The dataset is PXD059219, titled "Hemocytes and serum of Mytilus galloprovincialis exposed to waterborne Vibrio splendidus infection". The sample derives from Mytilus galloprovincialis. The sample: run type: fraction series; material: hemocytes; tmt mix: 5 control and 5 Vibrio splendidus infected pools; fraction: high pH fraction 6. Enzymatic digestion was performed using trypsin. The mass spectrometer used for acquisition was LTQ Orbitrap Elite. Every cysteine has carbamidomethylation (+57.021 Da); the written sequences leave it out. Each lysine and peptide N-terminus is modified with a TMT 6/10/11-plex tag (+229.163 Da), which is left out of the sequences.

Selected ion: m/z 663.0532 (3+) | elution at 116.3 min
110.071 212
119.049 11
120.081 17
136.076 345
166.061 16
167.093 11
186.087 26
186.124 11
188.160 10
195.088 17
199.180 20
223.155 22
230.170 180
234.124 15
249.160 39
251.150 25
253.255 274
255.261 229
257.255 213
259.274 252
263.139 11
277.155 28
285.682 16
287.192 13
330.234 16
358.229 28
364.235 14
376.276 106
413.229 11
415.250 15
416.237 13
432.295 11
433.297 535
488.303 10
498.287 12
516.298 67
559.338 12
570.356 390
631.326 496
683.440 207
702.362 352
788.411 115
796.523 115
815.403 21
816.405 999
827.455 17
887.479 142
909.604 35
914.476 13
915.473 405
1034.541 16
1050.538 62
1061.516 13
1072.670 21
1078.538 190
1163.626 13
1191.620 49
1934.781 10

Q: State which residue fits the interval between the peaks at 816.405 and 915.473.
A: For a gap of 99.068, the match is valine (V), with residue mass 99.068.

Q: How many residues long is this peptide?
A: 15 amino acid residues.

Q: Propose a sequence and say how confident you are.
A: GAGTDANVYIILHGK (99%)

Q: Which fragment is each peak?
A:
b7	816.41
y2	433.30
b5	631.33
b8	915.47
y3	570.36
b6	702.36
immonium Y	136.08
immonium H	110.07
y4	683.44
b9	1078.54
cleaved tag	230.17
a8	887.48
y5	796.52
a7	788.41
y1	376.28
b4	516.30
a9	1050.54
b10	1191.62
int(YI-CO)	249.16
y6	909.60
b2	358.23
int(YI)	277.16
int(AN)	186.09
int(LH)	251.15
int(LH-CO)	223.16
y7	1072.67
int(HG)	195.09
a2	330.23
y3++	285.68
b3	415.25
int(ILH)	364.24
b1	287.19
b9-NH3	1061.52
a10	1163.63
b4-H2O	498.29
int(HG-CO)	167.09
int(VY)	263.14
a4	488.30